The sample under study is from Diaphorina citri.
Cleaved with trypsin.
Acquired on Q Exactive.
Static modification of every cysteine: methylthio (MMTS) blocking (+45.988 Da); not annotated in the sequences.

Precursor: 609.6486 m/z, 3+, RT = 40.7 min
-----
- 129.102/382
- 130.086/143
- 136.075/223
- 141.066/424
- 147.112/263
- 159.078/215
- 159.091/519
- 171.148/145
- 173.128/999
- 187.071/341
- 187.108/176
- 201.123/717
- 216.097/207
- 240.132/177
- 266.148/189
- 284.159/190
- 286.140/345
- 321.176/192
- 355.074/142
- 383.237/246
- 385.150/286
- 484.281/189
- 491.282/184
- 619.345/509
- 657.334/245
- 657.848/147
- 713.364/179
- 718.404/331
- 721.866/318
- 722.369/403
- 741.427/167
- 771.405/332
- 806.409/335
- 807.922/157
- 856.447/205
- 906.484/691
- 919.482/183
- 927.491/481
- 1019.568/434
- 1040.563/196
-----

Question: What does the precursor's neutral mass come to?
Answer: First m/z − 1.00728, then × 3: 1825.924 Da.

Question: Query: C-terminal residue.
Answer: Lysine, written K.

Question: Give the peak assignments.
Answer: y1-H2O+ (129.102), y1-NH3+ (130.086), y1+ (147.112), a2+ (159.078), immonium W (159.091), b2+ (187.071), b3+ (286.140), y3+ (383.237), y4+ (484.281), y11++ (657.334), y12-NH3++ (713.364), y12++ (721.866), y12++ iso1 (722.369), y6+ (741.427), y13++ (771.405), y7+ (856.447), y8+ (927.491), y9+ (1040.563)

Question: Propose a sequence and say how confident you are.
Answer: ADVVESWIADKETHVK
ID confidence: near certain, 99%
Other candidates: nothing close

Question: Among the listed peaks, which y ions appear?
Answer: y1, y3, y4, y6, y7, y8, y9, y11, y12 and y13.